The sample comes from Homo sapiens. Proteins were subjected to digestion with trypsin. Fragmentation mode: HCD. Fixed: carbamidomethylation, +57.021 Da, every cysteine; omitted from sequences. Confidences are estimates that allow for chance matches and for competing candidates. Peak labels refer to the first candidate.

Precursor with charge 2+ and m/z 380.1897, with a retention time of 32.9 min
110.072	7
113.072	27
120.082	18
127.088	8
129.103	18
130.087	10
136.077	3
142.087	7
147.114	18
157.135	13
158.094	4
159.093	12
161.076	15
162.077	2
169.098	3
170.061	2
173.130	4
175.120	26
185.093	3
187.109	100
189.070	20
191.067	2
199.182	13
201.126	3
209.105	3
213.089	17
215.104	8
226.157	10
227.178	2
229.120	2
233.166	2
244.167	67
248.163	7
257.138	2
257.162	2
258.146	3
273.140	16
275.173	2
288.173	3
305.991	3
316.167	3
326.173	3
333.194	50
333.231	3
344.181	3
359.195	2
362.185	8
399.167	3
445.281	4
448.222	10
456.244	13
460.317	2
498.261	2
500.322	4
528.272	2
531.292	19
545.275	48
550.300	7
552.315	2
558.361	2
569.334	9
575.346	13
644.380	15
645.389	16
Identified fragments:
- y1, 147.114
- y2, 333.194
- y3, 448.222
- y4, 545.275
- y4²⁺, 273.140
- b2, 215.104
- y1-H2O, 129.103
- y1-NH3, 130.087
- y2-NH3, 316.167
- a2, 187.109
- PDW internal, 399.167
- imm(W), 159.093
Sequences that fit:
1. DVPDWK (prob. 0.90)
Calculated monoisotopic mass: 758.3599 Da
Matched intensity: 40%
Backbone bonds with an ion: 4 of 5
Precursor neutral mass: 758.365 Da
Stretches of unproven order: D1-V2